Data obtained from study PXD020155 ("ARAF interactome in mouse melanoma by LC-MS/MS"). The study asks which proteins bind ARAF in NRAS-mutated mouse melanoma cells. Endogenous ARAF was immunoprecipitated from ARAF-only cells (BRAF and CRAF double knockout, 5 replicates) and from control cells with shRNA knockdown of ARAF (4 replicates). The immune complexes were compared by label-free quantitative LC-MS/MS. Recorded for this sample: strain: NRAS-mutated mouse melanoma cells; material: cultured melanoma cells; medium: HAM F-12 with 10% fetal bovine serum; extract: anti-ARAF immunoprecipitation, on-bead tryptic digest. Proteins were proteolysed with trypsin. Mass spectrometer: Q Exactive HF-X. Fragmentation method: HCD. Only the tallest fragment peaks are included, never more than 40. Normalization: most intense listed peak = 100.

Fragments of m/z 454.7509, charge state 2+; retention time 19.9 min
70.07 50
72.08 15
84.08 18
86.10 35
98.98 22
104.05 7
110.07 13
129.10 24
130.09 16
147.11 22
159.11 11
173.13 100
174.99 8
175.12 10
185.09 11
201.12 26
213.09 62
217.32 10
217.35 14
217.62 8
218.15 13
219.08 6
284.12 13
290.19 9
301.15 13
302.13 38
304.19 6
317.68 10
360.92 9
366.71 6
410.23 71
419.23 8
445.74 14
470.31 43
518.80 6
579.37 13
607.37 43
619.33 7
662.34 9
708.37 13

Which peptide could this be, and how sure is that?
SLLRHPDA - 0.85; alternatively other - 0.15

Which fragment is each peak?
  70.07 Imm-P
  86.10 Imm-L/I
  110.07 Imm-H
  173.13 a2+
  185.09 int(PD-CO)
  201.12 b2+
  213.09 int(PD)
  284.12 y3-H2O+
  302.13 y3+
  304.19 b5++
  410.23 b7++
  445.74 precursor-H2O++
  470.31 b4+
  579.37 a5+
  607.37 b5+
  708.37 y6+